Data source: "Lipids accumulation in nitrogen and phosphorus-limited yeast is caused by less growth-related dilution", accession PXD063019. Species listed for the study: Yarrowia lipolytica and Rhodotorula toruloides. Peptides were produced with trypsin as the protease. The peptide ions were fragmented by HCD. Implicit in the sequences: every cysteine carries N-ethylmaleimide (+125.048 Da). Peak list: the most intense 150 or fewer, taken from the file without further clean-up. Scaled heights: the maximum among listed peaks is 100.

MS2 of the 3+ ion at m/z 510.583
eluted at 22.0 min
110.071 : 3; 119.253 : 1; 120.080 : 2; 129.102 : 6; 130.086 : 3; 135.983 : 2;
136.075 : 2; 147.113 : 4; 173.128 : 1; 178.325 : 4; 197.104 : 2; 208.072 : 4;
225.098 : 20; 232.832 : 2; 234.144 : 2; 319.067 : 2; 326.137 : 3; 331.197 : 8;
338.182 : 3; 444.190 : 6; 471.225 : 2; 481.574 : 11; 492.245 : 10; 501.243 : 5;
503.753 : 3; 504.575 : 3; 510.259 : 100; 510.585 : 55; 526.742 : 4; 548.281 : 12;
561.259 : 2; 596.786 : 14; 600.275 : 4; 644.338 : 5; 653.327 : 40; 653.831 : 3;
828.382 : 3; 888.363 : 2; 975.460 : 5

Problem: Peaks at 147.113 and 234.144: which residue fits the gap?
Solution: Delta = 87.031; match: serine (S) (residue mass 87.032).

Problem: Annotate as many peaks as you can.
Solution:
110.071,immonium H
120.080,immonium F
129.102,y1-H2O
130.086,y1-NH3
147.113,y1
197.104,a2
225.098,b2
234.144,y2
331.197,y3
338.182,b3
481.574,y12+++
503.753,y8++
504.575,p-H2O+++
510.585,p+++
526.742,b9++
561.259,y9++
596.786,y10++
600.275,b10++
653.327,y11++
653.831,y11++ 13C

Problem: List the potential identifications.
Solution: SHIADRDEQFPSK
Assignment confidence: 99%